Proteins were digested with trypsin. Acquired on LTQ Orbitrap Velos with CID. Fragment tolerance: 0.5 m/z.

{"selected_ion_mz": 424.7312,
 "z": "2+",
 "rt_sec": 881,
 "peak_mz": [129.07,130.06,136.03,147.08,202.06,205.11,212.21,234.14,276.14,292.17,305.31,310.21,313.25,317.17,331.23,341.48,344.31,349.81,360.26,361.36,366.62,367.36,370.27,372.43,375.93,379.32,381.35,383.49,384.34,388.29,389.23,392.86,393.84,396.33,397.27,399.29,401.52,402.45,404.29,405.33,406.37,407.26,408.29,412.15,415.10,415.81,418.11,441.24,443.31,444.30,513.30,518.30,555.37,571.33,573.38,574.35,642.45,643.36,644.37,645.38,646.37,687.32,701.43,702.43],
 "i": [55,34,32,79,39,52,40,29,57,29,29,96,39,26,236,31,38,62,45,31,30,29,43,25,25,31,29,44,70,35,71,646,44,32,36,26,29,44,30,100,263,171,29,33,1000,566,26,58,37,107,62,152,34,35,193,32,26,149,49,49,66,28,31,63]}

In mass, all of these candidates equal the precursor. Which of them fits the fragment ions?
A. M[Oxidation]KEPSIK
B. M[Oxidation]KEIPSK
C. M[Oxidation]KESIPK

Answer: B
Matched b and y ions stand at 7 for A, 10 for B and 7 for C.

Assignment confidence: 99%
Annotation: 415.81 prec-H2O(2+), 331.23 y3, 573.38 y5, 518.30 b4, 444.30 y4, 405.33 b3, 147.08 y1, 702.43 b6, 276.14 b2, 313.25 y3-H2O, 555.37 y5-H2O, 574.35 y5 iso1, 701.43 y6, 234.14 y2